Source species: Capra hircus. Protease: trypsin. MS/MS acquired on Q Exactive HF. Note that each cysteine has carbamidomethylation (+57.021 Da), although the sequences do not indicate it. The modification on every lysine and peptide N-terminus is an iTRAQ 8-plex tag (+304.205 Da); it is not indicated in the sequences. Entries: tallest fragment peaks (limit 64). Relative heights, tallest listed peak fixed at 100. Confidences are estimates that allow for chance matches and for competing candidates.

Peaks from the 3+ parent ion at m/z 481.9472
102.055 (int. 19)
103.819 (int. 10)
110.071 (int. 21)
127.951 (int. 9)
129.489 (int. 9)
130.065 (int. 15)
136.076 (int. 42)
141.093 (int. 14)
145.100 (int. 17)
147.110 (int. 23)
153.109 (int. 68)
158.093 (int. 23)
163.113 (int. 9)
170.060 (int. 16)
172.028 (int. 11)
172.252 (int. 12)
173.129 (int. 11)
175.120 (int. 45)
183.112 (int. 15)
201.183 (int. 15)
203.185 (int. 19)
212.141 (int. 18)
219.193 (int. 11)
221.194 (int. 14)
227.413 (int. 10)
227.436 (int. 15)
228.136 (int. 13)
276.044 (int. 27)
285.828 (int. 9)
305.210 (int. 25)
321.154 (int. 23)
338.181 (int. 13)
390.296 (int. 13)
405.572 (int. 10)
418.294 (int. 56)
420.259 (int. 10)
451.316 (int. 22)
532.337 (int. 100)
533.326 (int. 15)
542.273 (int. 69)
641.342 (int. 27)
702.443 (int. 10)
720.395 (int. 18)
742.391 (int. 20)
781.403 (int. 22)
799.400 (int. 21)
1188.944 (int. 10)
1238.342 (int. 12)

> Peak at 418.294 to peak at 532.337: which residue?
Measured gap 114.043 versus residue mass 114.043: a match to asparagine (N).

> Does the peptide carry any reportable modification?
Modifications to report: none.

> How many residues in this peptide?
The peptide has 10 residues.

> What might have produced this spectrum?
LNLGTVGFYR (near certain)

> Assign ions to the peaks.
532.337 = b2 | 542.273 = y4 | 418.294 = b1 | 175.120 = y1 | 136.076 = Imm-Y | 641.342 = y5 | 305.210 = whole tag | 158.093 = y1-NH3 | 321.154 = y2-NH3 | 781.403 = y7-H2O | 799.400 = y7 | 742.391 = y6 | 390.296 = a1 | 338.181 = y2 | 702.443 = b4

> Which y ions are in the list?
y1, y2, y4, y5, y6 and y7.